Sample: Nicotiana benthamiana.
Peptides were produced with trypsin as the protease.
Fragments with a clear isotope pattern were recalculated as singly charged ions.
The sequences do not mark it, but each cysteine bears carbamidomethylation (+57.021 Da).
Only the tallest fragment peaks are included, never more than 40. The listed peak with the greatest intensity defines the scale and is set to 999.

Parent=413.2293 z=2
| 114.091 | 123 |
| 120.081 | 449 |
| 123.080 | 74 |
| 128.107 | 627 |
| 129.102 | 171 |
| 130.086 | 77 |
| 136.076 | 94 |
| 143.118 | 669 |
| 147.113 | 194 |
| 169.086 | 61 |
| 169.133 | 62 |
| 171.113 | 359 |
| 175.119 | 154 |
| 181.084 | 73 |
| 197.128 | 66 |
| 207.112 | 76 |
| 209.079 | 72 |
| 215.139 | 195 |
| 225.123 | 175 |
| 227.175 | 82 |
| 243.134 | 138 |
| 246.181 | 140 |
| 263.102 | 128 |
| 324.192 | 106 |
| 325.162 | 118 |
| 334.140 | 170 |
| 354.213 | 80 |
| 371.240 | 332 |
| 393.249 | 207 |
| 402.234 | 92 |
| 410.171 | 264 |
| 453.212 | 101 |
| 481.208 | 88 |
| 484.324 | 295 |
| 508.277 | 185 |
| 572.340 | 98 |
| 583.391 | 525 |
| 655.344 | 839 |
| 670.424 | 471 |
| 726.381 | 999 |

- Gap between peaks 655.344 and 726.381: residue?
  The step is 71.037; alanine (A) has residue mass 71.037 and matches it.

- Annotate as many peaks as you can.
  y1 +K 147.113, y2 +V 246.181, y3 +F 393.249, y4 +D 508.277, y5 +F 655.344, y6 +A 726.381, b2 +VA 171.113, y1-H2O 129.102, y1-NH3 130.086, a2 143.118, internal FD 263.102, internal AFD 334.140, internal FDF 410.171, internal AFDF 481.208, imm F 120.081

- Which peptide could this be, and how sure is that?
  VAFDFVK
ID confidence: very high, 99%